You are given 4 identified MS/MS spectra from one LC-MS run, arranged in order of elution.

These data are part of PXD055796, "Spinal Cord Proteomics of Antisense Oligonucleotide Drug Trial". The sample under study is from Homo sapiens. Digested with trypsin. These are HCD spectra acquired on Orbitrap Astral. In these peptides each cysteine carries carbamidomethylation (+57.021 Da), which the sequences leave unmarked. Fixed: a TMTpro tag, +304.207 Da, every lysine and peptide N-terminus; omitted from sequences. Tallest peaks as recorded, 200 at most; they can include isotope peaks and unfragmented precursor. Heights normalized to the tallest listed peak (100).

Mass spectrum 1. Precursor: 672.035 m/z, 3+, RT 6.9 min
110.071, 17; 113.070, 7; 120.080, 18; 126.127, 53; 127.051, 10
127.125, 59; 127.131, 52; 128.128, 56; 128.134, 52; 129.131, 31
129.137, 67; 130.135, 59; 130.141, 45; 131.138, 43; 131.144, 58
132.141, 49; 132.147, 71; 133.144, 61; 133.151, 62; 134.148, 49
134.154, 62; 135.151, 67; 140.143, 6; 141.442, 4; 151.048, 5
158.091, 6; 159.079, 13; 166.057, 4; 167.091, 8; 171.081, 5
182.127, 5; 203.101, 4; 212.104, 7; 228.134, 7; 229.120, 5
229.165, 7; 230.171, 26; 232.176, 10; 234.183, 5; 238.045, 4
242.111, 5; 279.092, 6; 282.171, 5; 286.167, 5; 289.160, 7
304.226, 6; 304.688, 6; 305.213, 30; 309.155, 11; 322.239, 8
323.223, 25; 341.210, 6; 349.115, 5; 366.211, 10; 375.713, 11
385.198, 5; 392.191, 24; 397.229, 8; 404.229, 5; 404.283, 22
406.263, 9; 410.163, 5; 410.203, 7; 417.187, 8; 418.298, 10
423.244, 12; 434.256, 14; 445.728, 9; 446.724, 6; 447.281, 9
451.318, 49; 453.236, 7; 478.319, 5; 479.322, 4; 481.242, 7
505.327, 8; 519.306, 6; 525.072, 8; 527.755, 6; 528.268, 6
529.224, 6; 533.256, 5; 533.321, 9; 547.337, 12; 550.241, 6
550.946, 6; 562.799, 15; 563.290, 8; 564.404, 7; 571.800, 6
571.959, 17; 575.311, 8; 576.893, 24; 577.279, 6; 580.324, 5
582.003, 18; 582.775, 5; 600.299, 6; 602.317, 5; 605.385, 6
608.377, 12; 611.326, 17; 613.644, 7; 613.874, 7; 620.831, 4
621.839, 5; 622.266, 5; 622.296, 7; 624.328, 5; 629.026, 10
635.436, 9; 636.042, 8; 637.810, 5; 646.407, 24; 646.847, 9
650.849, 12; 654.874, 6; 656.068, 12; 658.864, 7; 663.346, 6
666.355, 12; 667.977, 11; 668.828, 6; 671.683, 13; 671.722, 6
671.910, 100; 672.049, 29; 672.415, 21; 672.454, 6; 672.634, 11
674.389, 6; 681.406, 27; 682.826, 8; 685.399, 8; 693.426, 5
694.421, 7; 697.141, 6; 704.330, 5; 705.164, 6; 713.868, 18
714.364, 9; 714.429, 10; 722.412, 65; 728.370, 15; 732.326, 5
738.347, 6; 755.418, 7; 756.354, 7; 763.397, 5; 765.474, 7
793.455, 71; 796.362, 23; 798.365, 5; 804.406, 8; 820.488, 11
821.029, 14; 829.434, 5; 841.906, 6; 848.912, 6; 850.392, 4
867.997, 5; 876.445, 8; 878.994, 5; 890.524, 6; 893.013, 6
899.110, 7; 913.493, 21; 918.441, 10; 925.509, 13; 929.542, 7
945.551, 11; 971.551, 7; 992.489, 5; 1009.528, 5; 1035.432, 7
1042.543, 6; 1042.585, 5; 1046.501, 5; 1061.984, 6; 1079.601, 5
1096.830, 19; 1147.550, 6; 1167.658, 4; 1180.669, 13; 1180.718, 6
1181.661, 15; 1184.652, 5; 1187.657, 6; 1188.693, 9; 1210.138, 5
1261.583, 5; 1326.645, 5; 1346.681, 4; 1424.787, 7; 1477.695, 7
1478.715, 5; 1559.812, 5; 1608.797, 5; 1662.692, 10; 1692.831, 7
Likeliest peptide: VFGNAPPNTMTEK - 99%
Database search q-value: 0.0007
Assignments: F immonium at 120.080 | reporter ion at 126.127 | reporter ion at 127.125 | reporter ion at 127.131 | reporter ion at 128.128 | reporter ion at 128.134 | reporter ion at 129.131 | reporter ion at 129.137 | reporter ion at 130.135 | reporter ion at 130.141 | reporter ion at 131.138 | reporter ion at 131.144 | reporter ion at 132.141 | reporter ion at 132.147 | reporter ion at 133.144 | reporter ion at 133.151 | reporter ion at 134.148 | reporter ion at 134.154 | reporter ion at 135.151 | y2-NH3²⁺ at 282.171 | cleaved tag at 305.213 | internal PPN at 309.155 | y3²⁺ at 341.210 | b1 at 404.283 | internal PPNT at 410.203 | y1 at 451.318 | y7²⁺ at 562.799 | y8-H2O²⁺ at 602.317 | b3 at 608.377 | y8²⁺ at 611.326 | y9²⁺ at 646.847 | parent-NH3³⁺ at 666.355 | y3 at 681.406 | a4 at 694.421 | b4 at 722.412 | b5 at 793.455 | y5 at 913.493 | y6-H2O at 1009.528 | b9-H2O at 1184.652

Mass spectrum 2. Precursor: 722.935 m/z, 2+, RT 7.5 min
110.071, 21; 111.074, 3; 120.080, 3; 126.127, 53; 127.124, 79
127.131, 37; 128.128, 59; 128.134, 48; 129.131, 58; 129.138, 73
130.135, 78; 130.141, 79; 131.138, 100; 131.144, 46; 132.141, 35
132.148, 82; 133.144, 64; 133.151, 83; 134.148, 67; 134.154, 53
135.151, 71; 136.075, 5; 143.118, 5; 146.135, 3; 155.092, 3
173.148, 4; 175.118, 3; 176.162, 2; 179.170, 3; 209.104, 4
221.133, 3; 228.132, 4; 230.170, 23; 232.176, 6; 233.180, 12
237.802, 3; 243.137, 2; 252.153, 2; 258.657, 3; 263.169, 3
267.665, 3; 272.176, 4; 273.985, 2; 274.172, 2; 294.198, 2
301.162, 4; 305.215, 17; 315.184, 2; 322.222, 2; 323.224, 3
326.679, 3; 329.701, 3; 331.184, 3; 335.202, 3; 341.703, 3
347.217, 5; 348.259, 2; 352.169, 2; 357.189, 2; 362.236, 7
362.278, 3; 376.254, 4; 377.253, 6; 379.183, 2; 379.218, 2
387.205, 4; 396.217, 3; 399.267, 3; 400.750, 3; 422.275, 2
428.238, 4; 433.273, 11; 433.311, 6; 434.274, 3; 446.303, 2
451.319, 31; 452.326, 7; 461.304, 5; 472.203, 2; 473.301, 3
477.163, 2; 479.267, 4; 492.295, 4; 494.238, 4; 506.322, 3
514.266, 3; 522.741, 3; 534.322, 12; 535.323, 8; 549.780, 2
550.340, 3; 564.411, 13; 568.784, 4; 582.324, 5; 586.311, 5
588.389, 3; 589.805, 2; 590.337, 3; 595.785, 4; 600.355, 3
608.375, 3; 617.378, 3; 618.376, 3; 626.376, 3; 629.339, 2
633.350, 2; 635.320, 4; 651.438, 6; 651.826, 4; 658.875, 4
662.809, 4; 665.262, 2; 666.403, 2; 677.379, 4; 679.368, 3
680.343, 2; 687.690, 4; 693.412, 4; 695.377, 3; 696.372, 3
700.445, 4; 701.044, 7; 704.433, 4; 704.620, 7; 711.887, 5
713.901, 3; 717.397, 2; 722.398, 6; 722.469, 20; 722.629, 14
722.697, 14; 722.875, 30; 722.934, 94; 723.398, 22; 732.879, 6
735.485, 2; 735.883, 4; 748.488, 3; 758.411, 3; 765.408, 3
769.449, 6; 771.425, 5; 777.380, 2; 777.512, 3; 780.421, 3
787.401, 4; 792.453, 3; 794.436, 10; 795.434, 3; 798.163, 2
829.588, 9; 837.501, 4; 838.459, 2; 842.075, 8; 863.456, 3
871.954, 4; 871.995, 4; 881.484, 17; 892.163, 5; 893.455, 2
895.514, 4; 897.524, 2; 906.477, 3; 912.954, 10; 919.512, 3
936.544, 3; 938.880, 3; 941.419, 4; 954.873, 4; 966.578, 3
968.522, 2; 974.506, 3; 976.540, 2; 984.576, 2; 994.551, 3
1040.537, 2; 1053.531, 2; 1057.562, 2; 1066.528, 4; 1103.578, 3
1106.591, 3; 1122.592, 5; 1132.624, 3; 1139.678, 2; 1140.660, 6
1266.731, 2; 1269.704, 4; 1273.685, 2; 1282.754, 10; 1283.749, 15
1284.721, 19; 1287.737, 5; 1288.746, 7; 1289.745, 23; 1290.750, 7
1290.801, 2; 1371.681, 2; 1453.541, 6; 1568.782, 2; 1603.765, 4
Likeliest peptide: GVFDASLK - 99%
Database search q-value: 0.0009
Assignments: F immonium at 120.080 | reporter ion at 126.127 | reporter ion at 127.124 | reporter ion at 127.131 | reporter ion at 128.128 | reporter ion at 128.134 | reporter ion at 129.131 | reporter ion at 129.138 | reporter ion at 130.135 | reporter ion at 130.141 | reporter ion at 131.138 | reporter ion at 131.144 | reporter ion at 132.141 | reporter ion at 132.148 | reporter ion at 133.144 | reporter ion at 133.151 | reporter ion at 134.148 | reporter ion at 134.154 | reporter ion at 135.151 | cleaved tag at 305.215 | b1 at 362.236 | a2 at 433.311 | y1 at 451.319 | y1 isotope at 452.326 | b2 at 461.304 | y2 at 564.411 | b3 at 608.375 | y3 at 651.438 | parent²⁺ at 722.934 | b5 at 794.436 | b5 isotope at 795.434 | y5 at 837.501 | b6-H2O at 863.456 | b7-H2O at 976.540 | y6 at 984.576 | b7 at 994.551

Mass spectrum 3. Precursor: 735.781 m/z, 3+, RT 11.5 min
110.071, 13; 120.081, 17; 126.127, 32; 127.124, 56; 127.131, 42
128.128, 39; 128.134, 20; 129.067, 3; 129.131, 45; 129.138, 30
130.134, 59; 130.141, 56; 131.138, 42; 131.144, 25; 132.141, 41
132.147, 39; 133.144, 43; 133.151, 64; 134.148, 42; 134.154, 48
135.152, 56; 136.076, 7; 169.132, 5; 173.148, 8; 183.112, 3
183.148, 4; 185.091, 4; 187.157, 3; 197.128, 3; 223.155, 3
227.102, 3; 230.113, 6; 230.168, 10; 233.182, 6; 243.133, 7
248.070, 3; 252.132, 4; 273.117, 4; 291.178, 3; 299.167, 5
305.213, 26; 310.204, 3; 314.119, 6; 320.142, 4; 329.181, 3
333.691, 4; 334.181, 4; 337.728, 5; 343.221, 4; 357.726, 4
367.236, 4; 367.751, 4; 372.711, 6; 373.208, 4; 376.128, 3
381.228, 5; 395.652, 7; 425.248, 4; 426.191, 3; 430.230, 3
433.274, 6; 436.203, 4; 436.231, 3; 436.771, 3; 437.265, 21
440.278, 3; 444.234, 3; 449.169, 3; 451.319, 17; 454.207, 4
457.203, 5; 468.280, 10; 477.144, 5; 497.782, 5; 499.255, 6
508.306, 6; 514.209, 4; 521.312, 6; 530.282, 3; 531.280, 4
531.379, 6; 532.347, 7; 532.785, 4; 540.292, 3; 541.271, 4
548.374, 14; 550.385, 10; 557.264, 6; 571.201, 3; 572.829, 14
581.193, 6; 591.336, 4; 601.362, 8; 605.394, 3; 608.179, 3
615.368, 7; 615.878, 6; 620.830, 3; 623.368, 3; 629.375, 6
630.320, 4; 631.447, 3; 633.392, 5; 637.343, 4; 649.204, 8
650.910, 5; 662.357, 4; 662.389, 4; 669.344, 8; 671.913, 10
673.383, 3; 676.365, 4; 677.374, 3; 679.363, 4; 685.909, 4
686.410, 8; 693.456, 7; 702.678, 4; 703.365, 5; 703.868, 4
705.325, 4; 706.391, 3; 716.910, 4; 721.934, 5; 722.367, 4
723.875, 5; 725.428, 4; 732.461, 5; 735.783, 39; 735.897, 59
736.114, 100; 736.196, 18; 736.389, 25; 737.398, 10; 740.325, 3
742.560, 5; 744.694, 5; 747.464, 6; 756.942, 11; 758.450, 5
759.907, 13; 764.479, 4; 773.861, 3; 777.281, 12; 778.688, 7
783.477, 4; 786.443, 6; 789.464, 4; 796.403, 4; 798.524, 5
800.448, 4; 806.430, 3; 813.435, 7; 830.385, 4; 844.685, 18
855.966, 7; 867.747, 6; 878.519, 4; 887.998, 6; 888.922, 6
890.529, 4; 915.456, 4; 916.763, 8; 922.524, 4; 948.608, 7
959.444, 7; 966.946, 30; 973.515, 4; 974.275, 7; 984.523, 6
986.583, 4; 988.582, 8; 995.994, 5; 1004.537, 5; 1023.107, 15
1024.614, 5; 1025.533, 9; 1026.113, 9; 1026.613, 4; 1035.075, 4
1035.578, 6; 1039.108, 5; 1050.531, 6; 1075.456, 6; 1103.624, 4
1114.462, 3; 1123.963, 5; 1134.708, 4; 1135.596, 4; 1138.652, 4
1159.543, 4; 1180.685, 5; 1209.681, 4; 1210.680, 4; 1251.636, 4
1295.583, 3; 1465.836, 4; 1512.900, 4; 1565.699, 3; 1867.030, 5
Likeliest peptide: YKDEILAALEK - 90%
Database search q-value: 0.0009
Assignments: reporter ion at 126.127 | reporter ion at 127.124 | reporter ion at 127.131 | reporter ion at 128.128 | reporter ion at 128.134 | reporter ion at 129.131 | reporter ion at 129.138 | reporter ion at 130.134 | reporter ion at 130.141 | reporter ion at 131.138 | reporter ion at 131.144 | reporter ion at 132.141 | reporter ion at 132.147 | reporter ion at 133.144 | reporter ion at 133.151 | reporter ion at 134.148 | reporter ion at 134.154 | reporter ion at 135.152 | Y immonium at 136.076 | cleaved tag at 305.213 | a1 at 440.278 | y1 at 451.319 | b1 at 468.280 | b3²⁺ at 508.306 | b4²⁺ at 572.829 | b5²⁺ at 629.375 | b6²⁺ at 685.909 | y3 at 693.456 | parent³⁺ at 735.783 | parent³⁺ isotope at 736.114 | y4-NH3 at 747.464 | b8²⁺ at 756.942 | y4 at 764.479 | y6 at 948.608 | b8 at 1512.900

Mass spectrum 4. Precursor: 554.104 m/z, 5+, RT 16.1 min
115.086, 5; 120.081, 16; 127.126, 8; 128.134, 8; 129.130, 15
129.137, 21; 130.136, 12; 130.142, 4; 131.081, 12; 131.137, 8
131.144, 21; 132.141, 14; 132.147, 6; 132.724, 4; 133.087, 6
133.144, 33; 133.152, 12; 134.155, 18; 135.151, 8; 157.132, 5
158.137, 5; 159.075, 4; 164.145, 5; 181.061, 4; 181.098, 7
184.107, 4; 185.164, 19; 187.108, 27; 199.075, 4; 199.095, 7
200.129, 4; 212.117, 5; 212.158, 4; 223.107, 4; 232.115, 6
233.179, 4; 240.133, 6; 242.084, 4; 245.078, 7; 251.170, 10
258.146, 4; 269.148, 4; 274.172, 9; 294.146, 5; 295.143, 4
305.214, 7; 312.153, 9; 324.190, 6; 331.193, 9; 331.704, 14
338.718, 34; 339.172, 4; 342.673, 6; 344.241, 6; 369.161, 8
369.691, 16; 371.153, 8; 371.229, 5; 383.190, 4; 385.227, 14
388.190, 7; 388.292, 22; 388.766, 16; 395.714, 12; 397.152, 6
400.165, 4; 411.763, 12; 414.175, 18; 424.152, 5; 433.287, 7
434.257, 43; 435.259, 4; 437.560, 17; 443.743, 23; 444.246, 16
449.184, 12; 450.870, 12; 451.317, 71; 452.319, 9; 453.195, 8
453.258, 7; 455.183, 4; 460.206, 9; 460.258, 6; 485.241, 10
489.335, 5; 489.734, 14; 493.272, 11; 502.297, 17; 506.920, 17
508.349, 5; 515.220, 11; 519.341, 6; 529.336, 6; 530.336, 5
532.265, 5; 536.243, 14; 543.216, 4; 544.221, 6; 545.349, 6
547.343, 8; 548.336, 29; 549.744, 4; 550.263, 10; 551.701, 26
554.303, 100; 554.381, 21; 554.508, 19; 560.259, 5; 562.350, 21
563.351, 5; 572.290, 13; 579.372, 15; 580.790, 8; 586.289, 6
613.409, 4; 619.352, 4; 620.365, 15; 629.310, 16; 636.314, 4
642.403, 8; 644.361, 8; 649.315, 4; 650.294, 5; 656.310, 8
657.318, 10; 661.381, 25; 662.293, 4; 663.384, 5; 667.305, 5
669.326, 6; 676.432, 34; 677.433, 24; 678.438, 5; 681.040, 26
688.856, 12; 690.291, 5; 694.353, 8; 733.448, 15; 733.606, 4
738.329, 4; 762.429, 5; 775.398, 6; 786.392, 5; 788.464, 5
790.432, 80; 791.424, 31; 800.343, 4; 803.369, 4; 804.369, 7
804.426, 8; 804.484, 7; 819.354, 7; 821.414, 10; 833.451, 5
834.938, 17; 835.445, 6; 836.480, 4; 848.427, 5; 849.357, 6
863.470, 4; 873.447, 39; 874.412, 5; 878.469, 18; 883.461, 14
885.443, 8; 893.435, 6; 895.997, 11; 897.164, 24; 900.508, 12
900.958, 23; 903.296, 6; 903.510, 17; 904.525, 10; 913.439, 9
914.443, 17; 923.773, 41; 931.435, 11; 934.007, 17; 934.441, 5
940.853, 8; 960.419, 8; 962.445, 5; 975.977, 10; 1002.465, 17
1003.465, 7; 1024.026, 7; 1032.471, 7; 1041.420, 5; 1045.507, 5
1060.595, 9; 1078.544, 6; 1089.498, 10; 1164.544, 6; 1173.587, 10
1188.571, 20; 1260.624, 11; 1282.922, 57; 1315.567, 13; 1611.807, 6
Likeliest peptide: ELNELVSAIEEHFFQPQK - 99%
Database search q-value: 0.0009
Assignments: F immonium at 120.081 | reporter ion at 127.126 | reporter ion at 128.134 | reporter ion at 129.130 | reporter ion at 129.137 | reporter ion at 130.136 | reporter ion at 130.142 | reporter ion at 131.137 | reporter ion at 131.144 | reporter ion at 132.141 | reporter ion at 132.147 | reporter ion at 133.144 | reporter ion at 133.152 | reporter ion at 134.155 | reporter ion at 135.151 | internal VSA-H2O at 240.133 | internal VSA at 258.146 | cleaved tag at 305.214 | y3²⁺ at 338.718 | internal LVSA at 371.229 | internal EHF at 414.175 | b1 at 434.257 | b1 isotope at 435.259 | y1 at 451.317 | y1 isotope at 452.319 | a2 at 519.341 | b2-H2O at 529.336 | internal EEHF at 543.216 | b2 at 547.343 | internal HFFQ at 560.259 | y2-NH3 at 562.350 | y2-NH3 isotope at 563.351 | y2 at 579.372 | b3-NH3 at 644.361 | b3 at 661.381 | y3 at 676.432 | y3 isotope at 677.433 | y3 2nd isotope at 678.438 | a4 at 762.429 | b4 at 790.432 | y4 at 804.484 | b12²⁺ at 834.938 | b12²⁺ isotope at 835.445 | b5 at 903.510